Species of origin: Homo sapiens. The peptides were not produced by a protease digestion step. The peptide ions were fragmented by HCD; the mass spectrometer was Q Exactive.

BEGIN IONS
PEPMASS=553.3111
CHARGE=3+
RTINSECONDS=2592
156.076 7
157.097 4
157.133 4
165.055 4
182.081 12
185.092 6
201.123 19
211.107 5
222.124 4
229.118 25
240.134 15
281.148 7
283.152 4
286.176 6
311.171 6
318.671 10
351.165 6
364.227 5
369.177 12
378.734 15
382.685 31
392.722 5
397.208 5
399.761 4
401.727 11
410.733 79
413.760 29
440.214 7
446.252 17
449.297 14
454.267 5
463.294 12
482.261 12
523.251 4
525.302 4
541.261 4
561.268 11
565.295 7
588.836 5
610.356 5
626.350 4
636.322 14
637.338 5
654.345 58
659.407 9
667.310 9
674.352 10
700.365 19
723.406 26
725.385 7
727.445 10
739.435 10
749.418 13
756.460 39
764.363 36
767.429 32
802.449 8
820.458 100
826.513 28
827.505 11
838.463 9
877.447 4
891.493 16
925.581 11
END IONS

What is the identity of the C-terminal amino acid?
It is lysine (K).

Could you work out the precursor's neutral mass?
Subtract 1.00728 from the m/z and multiply the result by 3: 1656.911 Da.

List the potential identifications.
[-17.0265]-QKEITALAPSTM[+15.9949]KIK, 99%

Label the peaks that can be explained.
185.09,b3++
222.12,b2-H2O+
240.13,b2+
283.15,b5-H2O++
286.18,int(ITA)
318.67,b6-H2O++
351.17,b3-H2O+
369.18,b3+
378.73,y7-CH4SO++
401.73,y7-H2O++
410.73,y7++
446.25,y8++
454.27,a4+
482.26,b4+
561.27,int(PSTM[+15.9949]K)
565.30,b5-H2O+
588.84,y11++
626.35,a6+
654.35,b6+
659.41,y6-CH4SO+
674.35,int(PSTM[+15.9949]KI)
723.41,y6+
739.44,a7+
749.42,b7-H2O+
756.46,y7-CH4SO+
767.43,b7+
802.45,y7-H2O+
820.46,y7+
838.46,b8+
891.49,y8+

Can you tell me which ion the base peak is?
m/z: 820.458 | Ion: y7+ | Description: the last 7 residues (PSTMKIK), charge 1+

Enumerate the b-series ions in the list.
b2, b3, b4, b6, b7 and b8.